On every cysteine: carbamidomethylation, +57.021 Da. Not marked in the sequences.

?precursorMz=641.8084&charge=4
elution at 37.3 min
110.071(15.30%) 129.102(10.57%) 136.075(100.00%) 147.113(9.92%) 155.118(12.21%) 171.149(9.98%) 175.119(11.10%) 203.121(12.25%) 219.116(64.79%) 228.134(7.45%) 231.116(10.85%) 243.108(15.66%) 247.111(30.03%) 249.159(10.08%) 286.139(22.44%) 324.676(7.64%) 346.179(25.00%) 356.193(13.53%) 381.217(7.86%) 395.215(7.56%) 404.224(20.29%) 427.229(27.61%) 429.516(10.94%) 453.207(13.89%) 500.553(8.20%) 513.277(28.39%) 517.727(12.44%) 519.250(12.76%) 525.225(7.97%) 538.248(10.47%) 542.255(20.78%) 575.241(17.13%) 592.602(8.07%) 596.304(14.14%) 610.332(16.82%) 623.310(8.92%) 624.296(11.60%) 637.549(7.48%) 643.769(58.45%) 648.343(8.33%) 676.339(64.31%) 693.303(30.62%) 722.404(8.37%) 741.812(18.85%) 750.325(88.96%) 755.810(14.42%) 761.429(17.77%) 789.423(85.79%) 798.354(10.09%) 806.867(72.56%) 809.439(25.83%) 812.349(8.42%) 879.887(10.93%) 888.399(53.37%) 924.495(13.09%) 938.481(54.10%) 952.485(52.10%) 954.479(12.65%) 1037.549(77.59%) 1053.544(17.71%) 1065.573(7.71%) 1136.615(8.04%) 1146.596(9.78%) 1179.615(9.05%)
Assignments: y1+ 175.119; y3+ 404.224; y4+ 519.250; y7++ 453.207; y8++ 517.727; y9++ 575.241; y10++ 643.769; y10+++ 429.516; y11++ 693.303; y12++ 750.325; y12+++ 500.553; y13++ 806.867; y13+++ 538.248; y14++ 888.399; y14+++ 592.602; b5+ 513.277; b6+ 676.339; b7+ 789.423; b7++ 395.215; b8+ 952.485; b9+ 1065.573; b10+ 1179.615; y12-NH3++ 741.812; y13-NH3++ 798.354; y14-NH3++ 879.887; a6+ 648.343; a7+ 761.429; a8+ 924.495; prec-NH3++++ 637.549; internal-LN 228.134; Imm-H 110.071; Imm-Y 136.075
Rank 1: GRGLEYLYLNVHDEDRDDQTR (confident, 99%)
Modifications: none
Chemical formula: C108H166N34O39
Theoretical neutral mass: 2563.2051 Da
Backbone bonds with an ion: 13 of 20
Source protein: Cytoplasmic dynein 1 light intermediate chain 1 (DYNC1LI1, Q9Y6G9)
Taxon: Homo sapiens
Residues the ladder does not order: G1-E5, D15-D17, Q19-T20
Likely co-fragmented peptide: M[Oxidation]VVESAYEVIK (2+, m/z 642.33): y1+ 147.113; b2+ 247.111; b3+ 346.179; y6+ 722.404; y7+ 809.439; y8+ 938.481; y9+ 1037.549; y10+ 1136.615

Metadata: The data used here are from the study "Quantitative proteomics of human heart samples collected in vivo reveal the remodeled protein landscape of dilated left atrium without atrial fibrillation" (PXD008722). Taxon: Homo sapiens. Deep label-free proteomics of cardiac biopsies taken during mitral valve surgery from patients with mitral valve regurgitation and dilated left atrium but no atrial fibrillation, comparing right atrium, left atrium and left ventricle. These runs cover only right atrial biopsies from three individuals, each pre-fractionated into 12 high-pH fractions. Conditions of this sample: material: right atrium biopsy; clinical group: mitral valve regurgitation; fraction: 12. Peptides were generated by digestion with trypsin. Spectra were recorded on Q Exactive using HCD fragmentation.